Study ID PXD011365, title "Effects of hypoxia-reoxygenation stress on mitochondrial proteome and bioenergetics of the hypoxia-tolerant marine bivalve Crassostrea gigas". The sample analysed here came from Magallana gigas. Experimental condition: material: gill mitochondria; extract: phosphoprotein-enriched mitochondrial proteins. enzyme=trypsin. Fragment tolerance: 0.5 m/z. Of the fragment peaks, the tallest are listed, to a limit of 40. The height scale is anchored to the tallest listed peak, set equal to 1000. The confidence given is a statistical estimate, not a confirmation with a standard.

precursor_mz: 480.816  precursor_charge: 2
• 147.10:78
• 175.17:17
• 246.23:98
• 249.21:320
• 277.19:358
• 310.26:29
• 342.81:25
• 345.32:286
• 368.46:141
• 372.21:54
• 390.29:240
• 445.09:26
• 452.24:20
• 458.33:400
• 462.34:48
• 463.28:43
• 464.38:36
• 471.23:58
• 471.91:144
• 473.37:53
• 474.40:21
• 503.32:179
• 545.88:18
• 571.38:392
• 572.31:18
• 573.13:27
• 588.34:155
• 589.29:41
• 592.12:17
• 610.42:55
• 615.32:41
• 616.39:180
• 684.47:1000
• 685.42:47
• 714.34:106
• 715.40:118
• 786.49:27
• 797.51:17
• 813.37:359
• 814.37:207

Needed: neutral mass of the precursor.
By the relation M = (m/z − 1.00728) × 2, M is 959.617 Da.

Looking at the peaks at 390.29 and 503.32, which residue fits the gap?
Taking the difference yields 113.03, in agreement with leucine or isoleucine (L/I), residue mass 113.08.

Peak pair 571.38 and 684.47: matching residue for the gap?
The gap is 113.09, which matches leucine or isoleucine (L/I), residue mass 113.08.

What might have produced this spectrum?
YLLLLVAR (0.99)

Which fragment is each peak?
175.17 y1
246.23 y2
249.21 a2
277.19 b2
342.81 y6++
345.32 y3
372.21 b3-H2O
390.29 b3
458.33 y4
471.91 precursor-H2O++
503.32 b4
571.38 y5
572.31 y5 iso1
588.34 a5
616.39 b5
684.47 y6
685.42 y6 iso1
715.40 b6
786.49 b7

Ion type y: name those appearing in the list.
y1, y2, y3, y4, y5 and y6.

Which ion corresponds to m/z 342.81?
The peak at m/z 342.81 is assigned to y6++, which represents the last 6 residues (LLLVAR), charge 2+.